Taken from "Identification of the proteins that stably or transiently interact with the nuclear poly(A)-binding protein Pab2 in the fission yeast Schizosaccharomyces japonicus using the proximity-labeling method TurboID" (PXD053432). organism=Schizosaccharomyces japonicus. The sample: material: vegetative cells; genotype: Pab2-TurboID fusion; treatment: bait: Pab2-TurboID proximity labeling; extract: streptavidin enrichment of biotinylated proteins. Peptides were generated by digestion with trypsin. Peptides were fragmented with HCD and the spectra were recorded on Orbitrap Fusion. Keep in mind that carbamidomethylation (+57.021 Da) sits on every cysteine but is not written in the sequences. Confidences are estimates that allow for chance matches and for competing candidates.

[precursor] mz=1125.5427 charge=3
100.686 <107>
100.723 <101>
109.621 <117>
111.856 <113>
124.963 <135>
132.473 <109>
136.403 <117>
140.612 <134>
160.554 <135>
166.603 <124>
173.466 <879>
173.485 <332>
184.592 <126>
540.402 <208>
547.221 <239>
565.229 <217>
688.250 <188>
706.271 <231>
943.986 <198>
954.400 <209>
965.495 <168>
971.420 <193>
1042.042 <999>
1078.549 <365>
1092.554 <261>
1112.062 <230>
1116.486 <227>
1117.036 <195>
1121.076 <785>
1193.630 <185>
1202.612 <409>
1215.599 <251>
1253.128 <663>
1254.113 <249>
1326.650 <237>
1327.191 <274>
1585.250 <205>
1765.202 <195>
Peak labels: y10+ at 1078.55; y11+ at 1215.60; y17++ at 943.99; y19++ at 1042.04; y20++ at 1092.55; y21++ at 1121.08; y22++ at 1202.61; y23++ at 1253.13; y24++ at 1326.65; b5+ at 565.23; b9+ at 971.42; y21-H2O++ at 1112.06; b5-H2O+ at 547.22; b7-NH3+ at 706.27; b9-NH3+ at 954.40
Candidate: SDFNTGTFTYGTPVTNTIELHSTWTQVGTAK (confidence 90%)
Calculated monoisotopic mass: 3373.6103 Da
Matched intensity: 54%
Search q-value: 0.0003
Protein: Pyruvate decarboxylase (SJAG_02734, B6K115)
Position in protein: 294-324
Species: Schizosaccharomyces japonicus
Order taken from the database: S1-T5, G6-T7, P13-V14, T15-L20, S22-K31